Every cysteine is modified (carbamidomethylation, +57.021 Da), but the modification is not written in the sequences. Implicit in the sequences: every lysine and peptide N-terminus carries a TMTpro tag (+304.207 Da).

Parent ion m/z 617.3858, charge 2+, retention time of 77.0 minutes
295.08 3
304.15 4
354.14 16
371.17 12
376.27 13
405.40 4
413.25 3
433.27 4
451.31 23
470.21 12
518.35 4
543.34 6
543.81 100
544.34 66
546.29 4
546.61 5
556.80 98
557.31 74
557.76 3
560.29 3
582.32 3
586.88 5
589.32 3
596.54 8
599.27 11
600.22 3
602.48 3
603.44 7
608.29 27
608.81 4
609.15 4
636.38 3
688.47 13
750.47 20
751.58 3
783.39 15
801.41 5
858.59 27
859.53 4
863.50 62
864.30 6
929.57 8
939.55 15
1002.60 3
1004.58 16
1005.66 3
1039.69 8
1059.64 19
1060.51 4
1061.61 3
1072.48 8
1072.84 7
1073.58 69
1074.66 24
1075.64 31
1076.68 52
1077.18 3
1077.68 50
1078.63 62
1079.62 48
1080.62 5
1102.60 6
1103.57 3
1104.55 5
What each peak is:
371.17	y3+ +PVR
688.47	y6+ +GFI
858.59	y8+ +GL
376.27	b1+ +A
433.27	b2+ +G
546.29	b3+ +L
603.44	b4+ +G
750.47	b5+ +F
863.50	b6+ +I
1059.64	b8+ +PV
354.14	y3-NH3+
405.40	a2+
518.35	a3+
608.29	precursor-H2O++
751.58	b5+ isotope
859.53	y8+ isotope
1060.51	b8+ isotope
Candidate sequences:
1. AGLGFIPVR 99%
Mods: only the fixed ones
Chemical formula: C52[13C]7H97N13[15N]2O13
Precursor error: +0.4 ppm
Explained intensity: 21%
Organism: Streptomyces formicae
Precursor neutral mass: 1232.757 Da

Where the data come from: The specimen is from Streptomyces formicae. The sample: material: whole-cell biomass; medium: SFM agar; time: 5 days growth. Protease for the digest: trypsin. Instrument and fragmentation method: Orbitrap Eclipse, CID. The fragment scans are low resolution (about ±0.5 m/z).